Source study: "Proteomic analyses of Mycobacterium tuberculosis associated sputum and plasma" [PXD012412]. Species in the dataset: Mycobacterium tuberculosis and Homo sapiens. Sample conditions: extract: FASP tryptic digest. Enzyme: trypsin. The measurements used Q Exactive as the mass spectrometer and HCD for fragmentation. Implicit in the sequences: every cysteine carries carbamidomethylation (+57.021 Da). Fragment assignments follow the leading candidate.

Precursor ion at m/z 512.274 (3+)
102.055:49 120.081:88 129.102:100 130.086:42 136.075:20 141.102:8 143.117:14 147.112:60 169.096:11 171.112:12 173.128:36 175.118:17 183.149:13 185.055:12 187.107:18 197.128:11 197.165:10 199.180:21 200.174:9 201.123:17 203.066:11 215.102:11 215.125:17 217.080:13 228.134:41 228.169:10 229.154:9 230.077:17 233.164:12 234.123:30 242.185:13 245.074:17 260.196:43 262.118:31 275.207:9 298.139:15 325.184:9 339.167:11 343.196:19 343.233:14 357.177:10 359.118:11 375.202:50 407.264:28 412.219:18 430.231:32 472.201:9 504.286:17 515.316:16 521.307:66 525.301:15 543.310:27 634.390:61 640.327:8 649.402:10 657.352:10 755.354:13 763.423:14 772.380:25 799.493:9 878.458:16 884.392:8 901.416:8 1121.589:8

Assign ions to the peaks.
147.112: y(1)
260.196: y(2)
407.264: y(3)
521.307: y(4)
634.390: y(5)
878.458: y(7)
228.169: b(2)
343.196: b(3)
430.231: b(4)
543.310: b(5)
657.352: b(6)
772.380: b(7)
901.416: b(8)
129.102: y(1)-H2O
130.086: y(1)-NH3
242.185: y(2)-H2O
325.184: b(3)-H2O
412.219: b(4)-H2O
525.301: b(5)-H2O
640.327: b(6)-NH3
755.354: b(7)-NH3
884.392: b(8)-NH3
200.174: a(2)
515.316: a(5)
173.128: int SL-CO
185.055: int DS-H2O
187.107: int VD-CO
201.123: int SL
203.066: int DS
215.102: int VD
217.080: int DE-CO
228.134: int LN
230.077: int ND
234.123: int NF-CO
245.074: int DE
262.118: int NF
339.167: int EIN-H2O
357.177: int EIN
359.118: int NDE
375.202: int INF
472.201: int LNDE
102.055: imm(E)
120.081: imm(F)

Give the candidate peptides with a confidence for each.
1) KVDSLNDEINFLK (confidence 0.99)

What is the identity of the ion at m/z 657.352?
The peak at m/z 657.352 is assigned to b(6), which represents the first 6 residues (KVDSLN), charge 1+.